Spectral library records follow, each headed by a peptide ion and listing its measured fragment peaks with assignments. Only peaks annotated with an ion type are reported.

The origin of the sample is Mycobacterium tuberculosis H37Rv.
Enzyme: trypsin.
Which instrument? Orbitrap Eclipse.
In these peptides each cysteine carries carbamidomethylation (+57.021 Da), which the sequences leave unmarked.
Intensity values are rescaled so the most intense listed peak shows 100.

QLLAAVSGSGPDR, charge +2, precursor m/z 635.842
157.133 8 LA-CO internal
175.118 16 y1
185.128 8 LA internal
214.155 45 a2
224.139 21 b2-H2O
225.123 5 b2-NH3
242.150 33 b2
337.224 17 b3-H2O
338.208 31 b3-NH3
355.234 31 b3
408.261 11 b4-H2O
409.246 36 b4-NH3
426.271 7 b4
444.220 7 y4
479.297 9 b5-H2O
480.282 21 b5-NH3
531.253 6 y5
588.274 29 y6
626.836 51 parent-H2O^2+
675.306 100 y7
774.374 70 y8
845.411 73 y9
867.457 20 b10-NH3
916.449 92 y10
1029.532 100 y11
1142.619 4 y12
Reliability: very strong